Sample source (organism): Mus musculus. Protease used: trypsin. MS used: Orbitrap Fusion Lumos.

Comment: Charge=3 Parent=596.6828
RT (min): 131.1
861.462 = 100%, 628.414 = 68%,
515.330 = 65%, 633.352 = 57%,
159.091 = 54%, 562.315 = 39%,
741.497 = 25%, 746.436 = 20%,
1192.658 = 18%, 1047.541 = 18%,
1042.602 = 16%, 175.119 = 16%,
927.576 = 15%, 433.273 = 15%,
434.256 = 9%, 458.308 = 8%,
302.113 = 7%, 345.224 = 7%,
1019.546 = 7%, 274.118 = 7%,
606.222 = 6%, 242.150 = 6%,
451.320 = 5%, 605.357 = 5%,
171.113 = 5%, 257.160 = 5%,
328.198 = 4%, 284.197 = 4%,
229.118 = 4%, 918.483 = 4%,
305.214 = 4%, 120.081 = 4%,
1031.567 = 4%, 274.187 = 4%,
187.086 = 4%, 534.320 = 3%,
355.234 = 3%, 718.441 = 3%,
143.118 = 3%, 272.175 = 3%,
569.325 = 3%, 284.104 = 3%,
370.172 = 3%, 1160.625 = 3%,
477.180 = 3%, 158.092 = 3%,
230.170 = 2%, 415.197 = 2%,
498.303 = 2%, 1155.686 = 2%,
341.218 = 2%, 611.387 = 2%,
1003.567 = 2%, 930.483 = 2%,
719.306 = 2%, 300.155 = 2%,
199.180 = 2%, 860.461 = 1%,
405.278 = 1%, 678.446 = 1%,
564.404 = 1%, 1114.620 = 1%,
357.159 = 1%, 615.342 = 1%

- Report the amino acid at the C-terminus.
  Arginine, R.

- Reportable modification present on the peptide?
  Yes, the peptide bears a TMTpro tag on the N-terminus.

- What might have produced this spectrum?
  [+304.2071]-QEAIDWLLGLAVR, probability 99%

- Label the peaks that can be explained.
  175.119 is y1 | 274.187 is y2 | 345.224 is y3 | 458.308 is y4 | 515.330 is y5 | 628.414 is y6 | 741.497 is y7 | 927.576 is y8 | 1042.602 is y9 | 1155.686 is y10 | 433.273 is b1 | 562.315 is b2 | 633.352 is b3 | 746.436 is b4 | 861.462 is b5 | 1047.541 is b6 | 1160.625 is b7 | 158.092 is y1-17 | 257.160 is y2-17 | 328.198 is y3-17 | 498.303 is y5-17 | 611.387 is y6-17 | 615.342 is b3-18 | 405.278 is a1 | 534.320 is a2 | 605.357 is a3 | 718.441 is a4 | 1019.546 is a6 | 143.118 is internal LG-28 | 171.113 is internal LG | 229.118 is internal ID | 242.150 is internal GLA | 274.118 is internal DW-28 | 284.197 is internal LLG | 300.155 is internal AID | 302.113 is internal DW | 341.218 is internal GLAV | 355.234 is internal LGLA | 415.197 is internal IDW | 159.091 is imm W | 305.214 is cleaved tag

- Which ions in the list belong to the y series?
  y1, y2, y3, y4, y5, y6, y7, y8, y9 and y10.

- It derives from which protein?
  RNA transcription, translation and transport factor protein (RTRAF, Q9CQE8), residues 77 to 89.